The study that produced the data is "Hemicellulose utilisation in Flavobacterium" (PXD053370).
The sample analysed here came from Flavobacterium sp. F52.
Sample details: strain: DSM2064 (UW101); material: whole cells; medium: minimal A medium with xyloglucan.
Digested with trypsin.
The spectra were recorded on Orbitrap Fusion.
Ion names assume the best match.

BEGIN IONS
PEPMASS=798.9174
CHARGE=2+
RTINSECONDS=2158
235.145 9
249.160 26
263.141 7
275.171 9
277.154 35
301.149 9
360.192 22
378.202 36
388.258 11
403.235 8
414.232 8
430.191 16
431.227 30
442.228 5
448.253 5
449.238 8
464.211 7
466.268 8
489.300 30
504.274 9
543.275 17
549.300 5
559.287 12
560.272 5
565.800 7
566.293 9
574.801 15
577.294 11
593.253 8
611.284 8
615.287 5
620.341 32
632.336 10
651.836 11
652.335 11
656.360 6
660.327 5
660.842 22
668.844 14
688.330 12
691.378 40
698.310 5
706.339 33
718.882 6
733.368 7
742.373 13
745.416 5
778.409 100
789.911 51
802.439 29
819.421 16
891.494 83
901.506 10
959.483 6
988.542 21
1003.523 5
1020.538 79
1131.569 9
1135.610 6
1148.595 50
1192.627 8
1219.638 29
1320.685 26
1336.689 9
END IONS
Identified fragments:
mz,ion
275.171,y2 +QK
388.258,y3 +L
489.300,y4 +T
620.341,y5 +M
691.378,y6 +A
778.409,y7 +S
891.494,y8 +L
1020.538,y9 +E
1148.595,y10 +Q
574.801,y10 2+
1219.638,y11 +A
1320.685,y12 +T
660.842,y12 2+
742.373,y13 2+ +Y
277.154,b2 +LY
378.202,b3 +T
449.238,b4 +A
577.294,b5 +Q
706.339,b6 +E
819.421,b7 +L
1131.569,y10-NH3
565.800,y10-H2O 2+
566.293,y10-NH3 2+
651.836,y12-H2O 2+
652.335,y12-NH3 2+
733.368,y13-H2O 2+
360.192,b3-H2O
431.227,b4-H2O
559.287,b5-H2O
560.272,b5-NH3
688.330,b6-H2O
959.483,b9-H2O
249.160,a2
549.300,a5
789.911,precursor-H2O 2+
301.149,int TAQ
430.191,int TAQE
442.228,int AQEL
Candidate: LYTAQELSAMTLQK (confident, 99%)
PTMs: none; Molecular formula: C70H117N17O23S; Error: -1.7 ppm; Matched intensity: 80%; Bonds covered: 12 of 13; Protein match: Chaperone protein DnaK (dnaK, A0A444VTZ9); Residues: 107-120; Neutral mass: 1595.820 Da
Looks chimeric with: YVGSGFSVGLQGSVNK, 2+, precursor 799.91. Ions: b5 464.211, y5 504.274, b6 611.284, y6 632.336, b7 698.310, y7 745.416, y8 802.439, y9 901.506, y10 988.542, y11 1135.610, y12 1192.627, y14 1336.689